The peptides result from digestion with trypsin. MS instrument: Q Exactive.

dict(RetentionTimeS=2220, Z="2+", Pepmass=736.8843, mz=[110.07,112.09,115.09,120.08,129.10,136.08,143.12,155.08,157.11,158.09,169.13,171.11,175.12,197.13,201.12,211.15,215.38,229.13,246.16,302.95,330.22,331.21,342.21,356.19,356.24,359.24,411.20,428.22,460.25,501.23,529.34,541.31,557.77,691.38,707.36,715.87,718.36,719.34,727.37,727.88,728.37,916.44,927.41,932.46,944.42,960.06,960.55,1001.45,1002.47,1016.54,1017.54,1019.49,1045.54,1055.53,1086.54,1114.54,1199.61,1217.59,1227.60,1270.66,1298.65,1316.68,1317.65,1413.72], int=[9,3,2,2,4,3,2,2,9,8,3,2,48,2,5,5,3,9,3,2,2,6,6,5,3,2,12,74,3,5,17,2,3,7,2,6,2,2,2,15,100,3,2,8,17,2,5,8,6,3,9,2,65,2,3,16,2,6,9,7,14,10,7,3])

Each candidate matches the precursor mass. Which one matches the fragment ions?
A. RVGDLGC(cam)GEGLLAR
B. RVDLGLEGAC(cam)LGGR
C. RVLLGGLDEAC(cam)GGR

A (RVGDLGC(cam)GEGLLAR).

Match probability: 0.99
Peak assignments: 175.12 (y(1)); 246.16 (y(2)); 359.24 (y(3)); 529.34 (y(5)); 932.46 (y(9)); 1045.54 (y(10)); 1217.59 (y(12)); 428.22 (b(4)); 541.31 (b(5)); 944.42 (b(9)); 1001.45 (b(10)); 501.23 (b(10)²⁺); 1114.54 (b(11)); 557.77 (b(11)²⁺); 1298.65 (b(13)); 157.11 (y(1)-H2O); 158.09 (y(1)-NH3); 229.13 (y(2)-NH3); 342.21 (y(3)-NH3); 411.20 (b(4)-NH3); 927.41 (b(9)-NH3); 1086.54 (a(11)); 1270.66 (a(13)); 727.88 (parent-H2O²⁺); 728.37 (parent-NH3²⁺); 143.12 (int. LG-CO); 171.11 (int. LG); 112.09 (imm. R-NH3)